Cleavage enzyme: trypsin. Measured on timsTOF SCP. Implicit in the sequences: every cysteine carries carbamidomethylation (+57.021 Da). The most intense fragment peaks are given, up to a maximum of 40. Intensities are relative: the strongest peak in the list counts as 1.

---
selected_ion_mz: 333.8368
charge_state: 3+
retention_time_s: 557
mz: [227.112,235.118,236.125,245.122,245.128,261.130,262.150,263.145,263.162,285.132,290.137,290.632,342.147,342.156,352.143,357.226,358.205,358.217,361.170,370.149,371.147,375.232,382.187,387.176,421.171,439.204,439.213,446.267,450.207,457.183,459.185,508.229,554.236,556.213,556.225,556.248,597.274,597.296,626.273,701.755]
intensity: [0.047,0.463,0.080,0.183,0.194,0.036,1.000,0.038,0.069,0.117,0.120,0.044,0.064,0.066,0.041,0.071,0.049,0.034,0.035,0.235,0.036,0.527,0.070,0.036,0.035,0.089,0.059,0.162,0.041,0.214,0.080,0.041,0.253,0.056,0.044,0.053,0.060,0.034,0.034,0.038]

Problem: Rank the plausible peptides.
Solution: PHFGDALSR
Estimated probability: 99%

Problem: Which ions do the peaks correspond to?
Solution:
262.150 y2
375.232 y3
446.267 y4
235.118 b2
382.187 b3
439.213 b4
554.236 b5
245.122 y2-NH3
357.226 y3-H2O
358.205 y3-NH3
285.132 int. HF
342.156 int. HFG
457.183 int. HFGD

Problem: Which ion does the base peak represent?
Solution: The m/z 262.150 peak is y2, meaning the last 2 residues (SR), charge 1+.